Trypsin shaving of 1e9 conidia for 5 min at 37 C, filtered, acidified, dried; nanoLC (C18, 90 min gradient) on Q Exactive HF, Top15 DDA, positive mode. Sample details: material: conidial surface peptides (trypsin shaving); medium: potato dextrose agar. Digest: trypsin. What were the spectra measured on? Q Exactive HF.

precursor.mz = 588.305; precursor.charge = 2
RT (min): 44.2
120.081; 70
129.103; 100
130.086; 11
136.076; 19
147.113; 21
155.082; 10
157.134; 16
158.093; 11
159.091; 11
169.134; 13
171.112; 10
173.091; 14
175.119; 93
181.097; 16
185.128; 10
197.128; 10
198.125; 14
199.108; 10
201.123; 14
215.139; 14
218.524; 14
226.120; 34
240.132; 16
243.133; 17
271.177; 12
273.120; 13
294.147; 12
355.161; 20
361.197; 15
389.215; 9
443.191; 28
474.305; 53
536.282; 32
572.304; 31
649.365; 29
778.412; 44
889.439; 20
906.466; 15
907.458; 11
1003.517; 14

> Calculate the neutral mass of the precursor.
The value is 1174.595 Da, the product of (m/z − 1.00728) and 2.

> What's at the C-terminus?
The residue is arginine (R).

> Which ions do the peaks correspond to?
y1 +R = 175.119, y3 +VD = 389.215, y4 +F = 536.282, y5 +I = 649.365, y6 +E = 778.412, y7 +Q = 906.466, y8 +P = 1003.517, b2 +AT = 173.091, y1-NH3 = 158.093, y2-NH3 = 273.120, y7-NH3 = 889.439, b2-H2O = 155.082, internal TP-CO = 171.112, internal TP-H2O = 181.097, internal PQ-CO = 198.125, internal TP = 199.108, internal EI-CO = 215.139, internal PQ = 226.120, internal EI = 243.133, internal PQE = 355.161, Imm-F = 120.081

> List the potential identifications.
ATPQEIFVDR
Assignment confidence: near certain